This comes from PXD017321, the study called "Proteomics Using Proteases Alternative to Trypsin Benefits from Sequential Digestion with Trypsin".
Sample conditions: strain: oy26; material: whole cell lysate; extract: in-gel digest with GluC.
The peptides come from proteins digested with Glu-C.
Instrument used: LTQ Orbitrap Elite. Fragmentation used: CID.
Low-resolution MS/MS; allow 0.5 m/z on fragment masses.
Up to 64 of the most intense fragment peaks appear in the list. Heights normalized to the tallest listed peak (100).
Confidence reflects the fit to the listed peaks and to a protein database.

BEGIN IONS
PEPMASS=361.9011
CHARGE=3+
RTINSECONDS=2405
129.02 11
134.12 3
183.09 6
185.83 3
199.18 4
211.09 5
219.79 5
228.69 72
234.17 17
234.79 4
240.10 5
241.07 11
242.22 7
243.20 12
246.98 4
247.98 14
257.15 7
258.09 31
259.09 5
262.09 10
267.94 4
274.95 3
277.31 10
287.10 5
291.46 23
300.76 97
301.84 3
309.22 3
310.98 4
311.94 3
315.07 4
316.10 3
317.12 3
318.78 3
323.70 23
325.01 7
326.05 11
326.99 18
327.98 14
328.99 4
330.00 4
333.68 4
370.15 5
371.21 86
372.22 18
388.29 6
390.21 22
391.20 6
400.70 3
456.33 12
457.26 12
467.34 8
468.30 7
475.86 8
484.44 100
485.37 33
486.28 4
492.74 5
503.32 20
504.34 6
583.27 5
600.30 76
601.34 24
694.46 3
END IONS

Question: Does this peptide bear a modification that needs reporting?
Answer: Modifications to report: none.

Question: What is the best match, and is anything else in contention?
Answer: TRIIPLKKD
Est. probability: 0.99

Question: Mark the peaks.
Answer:
240.10  b(2)-H2O
241.07  b(2)-NH3
258.09  b(2)
262.09  y(2)
300.76  y(5)++
371.21  b(3)
390.21  y(3)
391.20  y(3) M+1
475.86  b(8)++
484.44  b(4)
485.37  b(4) M+1
503.32  y(4)
504.34  y(4) M+1
600.30  y(5)
601.34  y(5) M+1
694.46  b(6)

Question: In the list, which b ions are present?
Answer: b2, b3, b4, b6 and b8.

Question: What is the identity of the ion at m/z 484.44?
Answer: m/z 484.44 is due to b(4), that is, the first 4 residues (TRII), charge 1+.